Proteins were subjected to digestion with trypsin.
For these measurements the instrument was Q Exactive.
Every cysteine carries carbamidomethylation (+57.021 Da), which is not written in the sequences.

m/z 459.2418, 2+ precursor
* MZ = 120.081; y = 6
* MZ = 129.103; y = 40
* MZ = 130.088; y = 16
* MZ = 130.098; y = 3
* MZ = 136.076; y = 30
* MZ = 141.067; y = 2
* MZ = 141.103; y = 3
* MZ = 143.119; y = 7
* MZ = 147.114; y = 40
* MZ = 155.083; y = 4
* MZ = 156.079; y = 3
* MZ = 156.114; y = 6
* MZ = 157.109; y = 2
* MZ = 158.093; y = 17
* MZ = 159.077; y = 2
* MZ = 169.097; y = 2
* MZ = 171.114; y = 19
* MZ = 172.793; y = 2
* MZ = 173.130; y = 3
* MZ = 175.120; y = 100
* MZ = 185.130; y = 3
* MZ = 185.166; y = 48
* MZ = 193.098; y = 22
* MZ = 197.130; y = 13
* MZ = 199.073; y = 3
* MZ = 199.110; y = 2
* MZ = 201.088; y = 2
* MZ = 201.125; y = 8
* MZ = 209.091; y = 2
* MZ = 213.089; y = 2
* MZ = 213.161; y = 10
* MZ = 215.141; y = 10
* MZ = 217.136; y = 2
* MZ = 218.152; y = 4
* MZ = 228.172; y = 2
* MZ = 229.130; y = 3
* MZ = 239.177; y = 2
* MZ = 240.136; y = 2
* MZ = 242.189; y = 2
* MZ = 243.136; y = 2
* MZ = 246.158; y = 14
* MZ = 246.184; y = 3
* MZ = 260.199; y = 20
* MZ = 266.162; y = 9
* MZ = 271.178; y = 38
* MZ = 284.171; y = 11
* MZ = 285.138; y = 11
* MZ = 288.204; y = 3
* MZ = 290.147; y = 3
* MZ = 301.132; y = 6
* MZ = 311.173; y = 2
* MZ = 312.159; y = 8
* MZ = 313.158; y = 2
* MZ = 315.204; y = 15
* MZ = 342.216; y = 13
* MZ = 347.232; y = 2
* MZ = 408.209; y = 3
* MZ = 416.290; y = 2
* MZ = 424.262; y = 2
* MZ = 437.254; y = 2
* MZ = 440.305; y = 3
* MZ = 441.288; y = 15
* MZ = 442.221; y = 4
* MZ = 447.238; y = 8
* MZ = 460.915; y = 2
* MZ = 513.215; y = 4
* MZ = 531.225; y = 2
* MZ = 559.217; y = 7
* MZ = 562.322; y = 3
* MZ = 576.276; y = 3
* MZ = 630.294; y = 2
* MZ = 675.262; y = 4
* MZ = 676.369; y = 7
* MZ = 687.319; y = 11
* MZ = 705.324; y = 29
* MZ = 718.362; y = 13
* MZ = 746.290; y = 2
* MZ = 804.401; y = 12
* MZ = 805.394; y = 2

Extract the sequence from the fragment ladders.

The precursor, m/z 459.2418 with charge state 2+, has neutral mass 916.469 Da.

For the y series, read from the C-terminus and start from water plus a proton (19.018):
y1 147.114: +128.096 = K
y2 284.171: +137.057 = H
y3 447.238: +163.067 = Y
y4 576.276: +129.038 = E
y5 705.324: +129.048 = E
y6 804.401: +99.077 = V
Mass difference, last y ion to MH+: 113.08 = L/I

Match = LVEEYHK, mass (calc.) = 916.465 Da. Caveat: nothing in these steps tells L from I.

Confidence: secure, 99%
Peak labels:
  129.103 y1-H2O
  130.088 y1-NH3
  136.076 immonium Y
  147.114 y1
  185.166 a2
  213.161 b2
  266.162 y2-H2O
  284.171 y2
  447.238 y3
  559.217 int. EEYH
  576.276 y4
  687.319 y5-H2O
  705.324 y5
  804.401 y6